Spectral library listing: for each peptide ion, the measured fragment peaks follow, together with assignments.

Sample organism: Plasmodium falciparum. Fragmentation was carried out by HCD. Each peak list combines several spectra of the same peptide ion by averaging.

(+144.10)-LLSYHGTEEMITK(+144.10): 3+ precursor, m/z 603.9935
110.071:22 imm H
136.075:12 imm Y
138.091:14
145.108:33 cleaved tag
163.119:15
167.081:15
175.119:35
183.113:19
194.081:16
212.102:17
258.193:10 b1
272.172:39
291.215:100 y1
301.199:12
355.246:11
388.233:26
392.262:61 y2
402.247:22
404.300:28
405.258:61
420.259:12
425.255:23
440.299:27 b3-H2O
449.287:10
449.749:10 b7-H2O 2+
459.760:47
473.290:13
481.798:35
505.347:39 y3
511.301:11
514.274:11 b8-H2O 2+
520.286:15
523.273:12 b8 2+
546.323:19
546.823:20
553.825:15
561.356:11
567.323:18
578.791:12 b9-H2O 2+
580.292:15
582.856:17
583.361:27
587.796:32 b9 2+
593.380:14 a4
597.990:21 precursor-H2O 3+
619.854:44
621.376:10 b4
636.386:26 y4
646.351:12
662.323:28
668.866:10
673.366:11
676.873:42
716.395:14
725.401:79
725.903:87
747.412:12 y5-H2O
776.927:11
790.924:11
849.506:18
890.547:13
918.452:10
933.514:12
935.479:11
Probability correct: 0.99

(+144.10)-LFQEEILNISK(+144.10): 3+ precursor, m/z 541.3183
110.072:3
129.103:9
130.051:4
136.076:8
145.109:16 cleaved tag
145.114:2
155.118:2
175.120:3
183.114:6 IS-H2O internal
197.129:4
199.181:3 IL-CO internal
200.140:14 LN-CO internal
201.124:2 IS internal
211.109:3
215.140:2
227.176:2 IL internal
228.135:15 LN internal
228.183:4
230.199:4 a1
241.083:7 EE-H2O internal
258.194:9 b1
259.094:4 EE internal
261.158:8
276.136:2 FQ internal
286.165:3
289.212:2
291.216:43 y1
296.198:2
331.687:2
341.220:2 ILN internal
352.116:3
360.238:4 y2-H2O
362.206:8
376.245:4
378.249:100 y2
396.208:2
404.301:4
405.264:12 b2
416.265:14
422.291:4
473.323:2 y3-H2O
491.334:22 y3
501.319:3
505.328:4 a3
509.275:10
533.323:21 b3
534.224:2 FQEE internal
545.307:14
588.351:10 y4-NH3
605.378:28 y4
616.344:2
634.372:4 a4
645.340:2 b4-NH3
662.367:29 b4
674.351:16
701.436:6 y5-NH3
718.463:8 y5
763.415:5 a5
774.385:2 b5-NH3
789.406:3
791.410:62 b5
876.499:2 a6
904.495:19 b6
1017.581:2 b7
Probability correct: 0.99

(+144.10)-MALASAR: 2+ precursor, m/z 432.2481
110.071:3
136.076:3
141.102:1
143.109:1
145.109:17 cleaved tag
145.114:2
157.108:1 y1-H2O
157.134:2 AL-CO internal
158.093:12 y1-NH3
159.077:3 AS internal
163.119:1
175.091:2
175.119:28 y1
185.129:4 AL internal
186.124:1
203.085:6
212.103:3
229.130:7 y2-NH3
246.157:3 y2
248.155:6 a1
256.166:3 ALA internal
272.161:1 LAS internal
276.150:7 b1
291.216:5
298.152:2
301.200:1
316.166:10 y3-NH3
319.193:1 a2
325.187:2
333.189:4 y3
343.144:1
343.198:2 ALAS internal
347.188:9 b2
359.211:1
361.154:1
369.189:1
387.200:6 y4-NH3
388.267:1
396.225:1
404.226:14 y4
404.300:1
423.243:1 precursor-H2O 2+
456.228:1
460.272:14 b3
474.239:1
500.285:2 y5-NH3
517.310:14 y5
531.309:10 b4
553.311:1
570.337:2 y6-H2O
571.324:2 y6-NH3
588.347:54 y6
600.331:8 b5-H2O
618.340:4 b5
671.368:2 b6-H2O
689.377:2 b6
701.378:3
702.366:3
719.388:100
Probability correct: 0.99

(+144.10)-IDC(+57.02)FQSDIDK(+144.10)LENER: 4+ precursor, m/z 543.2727
101.072:13 imm Q
110.072:36
129.103:71
133.044:9 imm C(cam)
136.077:41
145.109:28 cleaved tag
157.135:9
159.077:8
173.130:7
175.120:31 y1
187.072:8
200.141:25
201.125:13
209.105:12
216.099:7 QS internal
228.136:10
228.183:9
230.199:7 a1
251.152:7
258.194:15 b1
287.137:9 y2-NH3
291.217:94
298.142:7
318.691:24
343.164:9
373.223:39 b2
375.233:18
390.250:23
404.302:14
406.244:22
418.207:18 y3
428.277:32
432.747:8
442.245:50
446.277:9
453.213:8
466.771:100 y6 2+
476.264:35
499.314:30
505.259:23 a3
517.387:7
524.286:27 y7 2+
532.806:8
533.255:77 b3
547.251:13 y4
553.314:29
580.828:56 y8 2+
589.314:13
609.341:11
638.341:27 y9 2+
643.290:8
652.330:12 a4
660.336:12 y5
680.325:16 b4
681.858:73 y10 2+
692.379:19
697.350:9
710.391:10
728.370:14
737.375:32 y11-NH3 2+
788.431:9
857.386:19
942.474:9
1218.604:8
Probability correct: 0.99